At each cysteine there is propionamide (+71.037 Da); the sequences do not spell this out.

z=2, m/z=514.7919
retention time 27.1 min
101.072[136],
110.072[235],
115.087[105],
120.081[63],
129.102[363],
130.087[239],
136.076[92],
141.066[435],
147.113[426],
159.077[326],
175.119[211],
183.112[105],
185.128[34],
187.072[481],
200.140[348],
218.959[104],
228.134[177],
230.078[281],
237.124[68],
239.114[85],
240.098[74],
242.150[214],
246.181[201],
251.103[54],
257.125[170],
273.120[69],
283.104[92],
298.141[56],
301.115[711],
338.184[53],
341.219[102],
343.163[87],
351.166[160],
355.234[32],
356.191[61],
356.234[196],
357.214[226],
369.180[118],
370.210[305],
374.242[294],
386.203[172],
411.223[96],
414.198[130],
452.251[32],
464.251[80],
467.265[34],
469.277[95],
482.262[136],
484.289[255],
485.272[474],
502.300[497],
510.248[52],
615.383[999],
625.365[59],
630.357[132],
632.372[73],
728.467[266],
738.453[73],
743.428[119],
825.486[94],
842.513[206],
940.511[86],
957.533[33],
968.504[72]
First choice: ADNLLQQVK
Certainty: 0.99
Modifications: none
Formula: C44H77N13O15
Precursor mass error: +3.0 ppm
Peptide ends: one end was not made by the enzyme
Order not fixed by the main ion series: none
Matched peaks:
101.072[136] [imm Q],
110.072[235] [unknown],
115.087[105] [unknown],
120.081[63] [unknown],
129.102[363] [y1-H2O],
130.087[239] [y1-NH3],
136.076[92] [unknown],
141.066[435] [unknown],
147.113[426] [y1],
159.077[326] [a2],
175.119[211] [unknown],
183.112[105] [unknown],
185.128[34] [unknown],
187.072[481] [b2],
200.140[348] [internal-NL-CO],
218.959[104] [unknown],
228.134[177] [internal-NL],
230.078[281] [internal-DN],
237.124[68] [unknown],
239.114[85] [unknown],
240.098[74] [unknown],
242.150[214] [internal-LQ],
246.181[201] [y2],
251.103[54] [unknown],
257.125[170] [internal-QQ],
273.120[69] [a3],
283.104[92] [b3-H2O],
298.141[56] [unknown],
301.115[711] [b3],
338.184[53] [unknown],
341.219[102] [internal-NLL],
343.163[87] [internal-DNL],
351.166[160] [unknown],
355.234[32] [internal-LLQ],
356.191[61] [internal-QQV],
356.234[196] [unknown],
357.214[226] [y3-NH3],
369.180[118] [unknown],
370.210[305] [internal-LQQ],
374.242[294] [y3],
386.203[172] [a4],
411.223[96] [unknown],
414.198[130] [b4],
452.251[32] [unknown],
464.251[80] [unknown],
467.265[34] [unknown],
469.277[95] [internal-NLLQ],
482.262[136] [unknown],
484.289[255] [y4-H2O],
485.272[474] [y4-NH3],
502.300[497] [y4],
510.248[52] [unknown],
615.383[999] [y5],
625.365[59] [unknown],
630.357[132] [unknown],
632.372[73] [unknown],
728.467[266] [y6],
738.453[73] [unknown],
743.428[119] [unknown],
825.486[94] [y7-NH3],
842.513[206] [y7],
940.511[86] [y8-NH3],
957.533[33] [y8],
968.504[72] [unknown]

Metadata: Digested with trypsin. Instrument used: Q Exactive.